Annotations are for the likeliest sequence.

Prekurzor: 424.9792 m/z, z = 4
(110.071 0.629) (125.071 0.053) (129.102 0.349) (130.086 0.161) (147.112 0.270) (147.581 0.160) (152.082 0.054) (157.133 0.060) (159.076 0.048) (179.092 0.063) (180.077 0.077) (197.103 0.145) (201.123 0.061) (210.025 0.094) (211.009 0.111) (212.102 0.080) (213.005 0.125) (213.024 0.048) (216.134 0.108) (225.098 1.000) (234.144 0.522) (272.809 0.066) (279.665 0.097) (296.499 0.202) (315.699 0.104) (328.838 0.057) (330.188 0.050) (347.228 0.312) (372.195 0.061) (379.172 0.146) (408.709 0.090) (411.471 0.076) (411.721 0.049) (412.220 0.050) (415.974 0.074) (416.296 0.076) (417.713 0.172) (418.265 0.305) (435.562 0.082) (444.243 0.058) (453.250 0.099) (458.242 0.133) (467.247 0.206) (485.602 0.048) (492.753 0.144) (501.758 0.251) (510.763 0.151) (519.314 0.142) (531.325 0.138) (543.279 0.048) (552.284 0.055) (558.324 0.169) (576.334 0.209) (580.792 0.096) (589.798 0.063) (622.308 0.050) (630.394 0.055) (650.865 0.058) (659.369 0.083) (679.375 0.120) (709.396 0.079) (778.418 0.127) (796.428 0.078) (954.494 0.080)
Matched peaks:
- 147.112: y1
- 234.144: y2
- 347.228: y3
- 418.265: y4
- 519.314: y5
- 576.334: y6
- 225.098: b2
- 379.172: b4
- 417.713: b8²⁺
- 467.247: b9²⁺
- 510.763: b10²⁺
- 589.798: b12²⁺
- 129.102: y1-H2O
- 130.086: y1-NH3
- 216.134: y2-H2O
- 201.123: y4-NH3²⁺
- 558.324: y6-H2O
- 279.665: y6-H2O²⁺
- 659.369: y7-H2O
- 330.188: y7-H2O²⁺
- 650.865: y13-H2O²⁺
- 679.375: y14-H2O²⁺
- 408.709: b8-H2O²⁺
- 458.242: b9-H2O²⁺
- 501.758: b10-H2O²⁺
- 552.284: b11-H2O²⁺
- 580.792: b12-H2O²⁺
- 197.103: a2
- 159.076: internal TG
- 110.071: immonium H
Matches:
1. HSPGPTRTVSTGTALSK [confident]
Modifications: none
Calculated mass: 1695.8904 Da
Error: -1.6 ppm
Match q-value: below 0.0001
Protein match: Optineurin (OPTN, Q96CV9)
Position in protein: 197-213
Protein's organism: Homo sapiens
Observed mass: 1695.888 Da

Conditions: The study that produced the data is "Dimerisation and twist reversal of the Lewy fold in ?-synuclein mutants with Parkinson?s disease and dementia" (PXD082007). The sample under study is from Homo sapiens. Experimental condition: material: brain; extract: sarkosyl-insoluble fraction; clinical group: Parkinson's disease; method: label-free LC-MS/MS, Q Exactive Plus. Peptides were produced with trypsin as the protease. Fragmented by HCD.